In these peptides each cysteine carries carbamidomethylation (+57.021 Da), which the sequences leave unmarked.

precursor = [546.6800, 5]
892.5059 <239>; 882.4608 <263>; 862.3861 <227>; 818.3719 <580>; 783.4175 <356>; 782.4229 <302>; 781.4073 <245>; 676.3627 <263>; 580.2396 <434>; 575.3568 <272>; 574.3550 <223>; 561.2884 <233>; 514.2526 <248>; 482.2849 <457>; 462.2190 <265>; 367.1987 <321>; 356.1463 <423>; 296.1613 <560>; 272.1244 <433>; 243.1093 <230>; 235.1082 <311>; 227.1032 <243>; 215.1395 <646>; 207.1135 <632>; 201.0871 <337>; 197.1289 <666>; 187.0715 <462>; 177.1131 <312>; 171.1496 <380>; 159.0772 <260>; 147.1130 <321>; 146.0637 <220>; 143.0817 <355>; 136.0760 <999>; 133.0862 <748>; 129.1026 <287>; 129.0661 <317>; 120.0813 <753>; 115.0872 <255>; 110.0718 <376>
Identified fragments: 482.28 y4 | 676.36 y6 | 514.25 b5 | 296.16 b3-H2O | 367.20 b4-H2O | 215.14 a2 | 272.12 internal-AAE | 110.07 imm H | 120.08 imm F
Best candidate: EIAAELGEQNQELIRDPFGHHVAR (tentative)

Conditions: Species: Homo sapiens. Experimental condition: strain: HEK293T; material: cells; method: Q Exactive, data-dependent MS/MS. Peptides were generated by digestion with trypsin. Fragmentation by HCD.